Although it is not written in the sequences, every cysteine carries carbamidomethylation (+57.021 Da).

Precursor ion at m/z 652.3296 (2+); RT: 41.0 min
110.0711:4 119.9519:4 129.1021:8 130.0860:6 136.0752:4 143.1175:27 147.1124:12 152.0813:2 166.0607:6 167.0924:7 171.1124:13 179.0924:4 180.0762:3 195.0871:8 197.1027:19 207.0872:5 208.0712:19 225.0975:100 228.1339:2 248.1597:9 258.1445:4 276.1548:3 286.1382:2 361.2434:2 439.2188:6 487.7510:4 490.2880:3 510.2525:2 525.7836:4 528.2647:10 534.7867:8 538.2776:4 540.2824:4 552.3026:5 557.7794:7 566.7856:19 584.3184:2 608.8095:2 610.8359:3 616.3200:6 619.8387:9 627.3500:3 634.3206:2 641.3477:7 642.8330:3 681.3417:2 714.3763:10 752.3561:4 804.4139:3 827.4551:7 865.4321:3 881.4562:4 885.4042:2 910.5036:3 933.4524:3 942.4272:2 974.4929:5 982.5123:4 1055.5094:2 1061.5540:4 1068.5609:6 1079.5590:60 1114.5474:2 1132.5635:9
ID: SHPTSLEIYEK (99%)
PTMs: none
Formula: C58H90N14O20
Monoisotopic mass: 1302.6456 Da
Error: -0.7 ppm
Bonds covered: 9 of 10
Protein's organism: Marchantia polymorpha
Identified fragments: {"y1": 147.1124, "y2": 276.1548, "y3": 439.2188, "y4": 552.3026, "y5": 681.3417, "y7": 881.4562, "y8": 982.5123, "y9": 1079.5590, "y9²⁺": 540.2824, "y10²⁺": 608.8095, "b2": 225.0975, "b7": 752.3561, "b8": 865.4321, "y1-H2O": 129.1021, "y1-NH3": 130.0860, "y2-H2O": 258.1445, "y9-H2O": 1061.5540, "b2-H2O": 207.0872, "a2": 197.1027, "int. PTS": 286.1382, "int. PTSLE": 528.2647, "int. PTSLEI": 641.3477, "immonium H": 110.0711, "immonium Y": 136.0752}
Likely co-fragmented peptide: AVGTM(+15.99)LSHELTK (2+), giving b2 171.1124, b3 228.1339, y2 248.1597, y3 361.2434, y4 490.2880, y6 714.3763, y7 827.4551, b9 942.4272, y8 974.4929, b10 1055.5094, y10 1132.5635

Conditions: Source species: Marchantia polymorpha. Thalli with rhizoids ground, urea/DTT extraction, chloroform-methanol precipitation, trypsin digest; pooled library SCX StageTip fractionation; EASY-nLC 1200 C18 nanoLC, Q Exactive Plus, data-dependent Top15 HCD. Conditions of this sample: run type: fraction series; material: thallus with rhizoids; pooled conditions: Tak-1, Tak-2, Mpfer-1, Mpmri-1; extract: strong cation exchange fractionation; fraction: SCX fraction 8. The proteins underwent trypsin digestion. Data were collected with HCD fragmentation on Q Exactive Plus.